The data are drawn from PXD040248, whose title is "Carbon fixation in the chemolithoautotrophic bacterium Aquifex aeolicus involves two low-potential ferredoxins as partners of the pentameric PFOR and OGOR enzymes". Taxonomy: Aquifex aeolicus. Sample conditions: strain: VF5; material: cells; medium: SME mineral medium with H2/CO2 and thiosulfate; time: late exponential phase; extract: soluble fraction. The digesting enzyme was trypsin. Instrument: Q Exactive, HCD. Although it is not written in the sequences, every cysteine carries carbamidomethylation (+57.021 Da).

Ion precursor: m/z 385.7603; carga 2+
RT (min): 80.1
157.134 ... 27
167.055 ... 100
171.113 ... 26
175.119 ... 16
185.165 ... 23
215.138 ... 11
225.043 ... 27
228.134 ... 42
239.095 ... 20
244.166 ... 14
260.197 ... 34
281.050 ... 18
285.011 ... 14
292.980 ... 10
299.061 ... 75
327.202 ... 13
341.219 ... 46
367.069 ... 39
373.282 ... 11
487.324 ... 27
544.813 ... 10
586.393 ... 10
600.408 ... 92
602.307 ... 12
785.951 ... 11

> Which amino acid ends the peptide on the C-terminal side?
Lysine (K)

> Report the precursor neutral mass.
769.506 Da; that is (m/z − 1.00728) times 2.

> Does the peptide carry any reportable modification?
No.

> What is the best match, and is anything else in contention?
  AVLNLLK | probable

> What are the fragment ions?
600.408 is y5; 341.219 is internal LNL; 260.197 is y2; 487.324 is y4; 171.113 is b2; 244.166 is y4^2+; 327.202 is internal VLN; 373.282 is y3